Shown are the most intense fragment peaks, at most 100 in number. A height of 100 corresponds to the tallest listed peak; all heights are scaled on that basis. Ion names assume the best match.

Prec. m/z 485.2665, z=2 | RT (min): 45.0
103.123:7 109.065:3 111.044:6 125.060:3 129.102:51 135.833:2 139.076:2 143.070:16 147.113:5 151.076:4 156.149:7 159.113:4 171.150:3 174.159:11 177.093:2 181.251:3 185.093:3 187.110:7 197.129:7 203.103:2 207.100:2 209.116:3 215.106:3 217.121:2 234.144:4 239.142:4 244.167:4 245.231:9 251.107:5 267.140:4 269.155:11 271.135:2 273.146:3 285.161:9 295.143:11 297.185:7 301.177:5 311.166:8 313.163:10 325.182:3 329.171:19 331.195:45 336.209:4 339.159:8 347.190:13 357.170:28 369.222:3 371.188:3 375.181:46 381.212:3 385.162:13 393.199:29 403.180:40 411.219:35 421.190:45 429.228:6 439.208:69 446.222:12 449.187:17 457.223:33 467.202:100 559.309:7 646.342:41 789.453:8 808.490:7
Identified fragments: 129.102 = y1-H2O, 147.113 = y1, 197.129 = a2, 215.106 = y4-NH3++, 217.121 = y2-NH3, 234.144 = y2, 331.195 = y3, 411.219 = b4, 446.222 = y4, 559.309 = y5, 646.342 = y6
Assignment: [Gln->pyro-Glu]-QLVSLDPSK
Reliability: very strong, 99%
Modified residues: cyclisation to pyroglutamate on the N-terminus
Explained intensity: 24%
Backbone bonds with an ion: 6 of 8
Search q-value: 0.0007
Order not shown by the fragments: Q1-V3

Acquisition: Peptides were produced with trypsin as the protease.